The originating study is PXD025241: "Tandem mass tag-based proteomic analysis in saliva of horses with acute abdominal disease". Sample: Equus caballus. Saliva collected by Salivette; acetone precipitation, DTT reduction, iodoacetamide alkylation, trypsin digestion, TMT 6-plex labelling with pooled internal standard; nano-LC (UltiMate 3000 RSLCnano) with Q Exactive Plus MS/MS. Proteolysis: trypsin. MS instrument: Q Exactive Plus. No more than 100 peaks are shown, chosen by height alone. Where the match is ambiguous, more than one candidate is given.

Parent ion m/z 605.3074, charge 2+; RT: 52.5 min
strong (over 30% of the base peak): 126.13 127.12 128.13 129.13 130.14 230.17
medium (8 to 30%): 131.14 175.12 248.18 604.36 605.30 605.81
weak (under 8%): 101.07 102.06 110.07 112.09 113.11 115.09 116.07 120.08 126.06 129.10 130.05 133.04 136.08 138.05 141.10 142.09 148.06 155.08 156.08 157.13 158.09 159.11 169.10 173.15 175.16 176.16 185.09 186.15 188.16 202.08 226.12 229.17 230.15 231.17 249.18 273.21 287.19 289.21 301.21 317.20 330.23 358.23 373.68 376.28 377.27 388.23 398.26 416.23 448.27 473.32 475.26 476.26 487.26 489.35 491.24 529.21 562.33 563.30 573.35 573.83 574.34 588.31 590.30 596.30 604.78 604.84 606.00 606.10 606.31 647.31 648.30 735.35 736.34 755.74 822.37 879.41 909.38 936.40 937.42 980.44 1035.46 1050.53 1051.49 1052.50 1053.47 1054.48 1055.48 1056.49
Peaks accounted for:
175.12: y1
388.23: y3
475.26: y4
590.30: y5
647.31: y6
301.21: b1
448.27: b2
563.30: b3
735.35: b5
822.37: b6
158.09: y1-NH3
273.21: a1
596.30: precursor-H2O(2+)
605.30: precursor(2+)
112.09: imm(R-NH3)
120.08: imm(F)
230.17: intact tag
126.13: reporter
127.12: reporter
128.13: reporter
129.13: reporter
130.14: reporter
131.14: reporter
231.17: intact tag isotope
Matches:
1) (tmt)-AFDGDSNVR	secure
Molecular formula: C48[13C]4H81N14[15N]O18
Calculated mass: 1208.5989 Da
Precursor mass error: +1.1 ppm
Explained intensity: 72%
Cleavages seen: 7 of 8
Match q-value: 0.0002
Precursor neutral mass: 1208.600 Da
Order taken from the database: N7-V8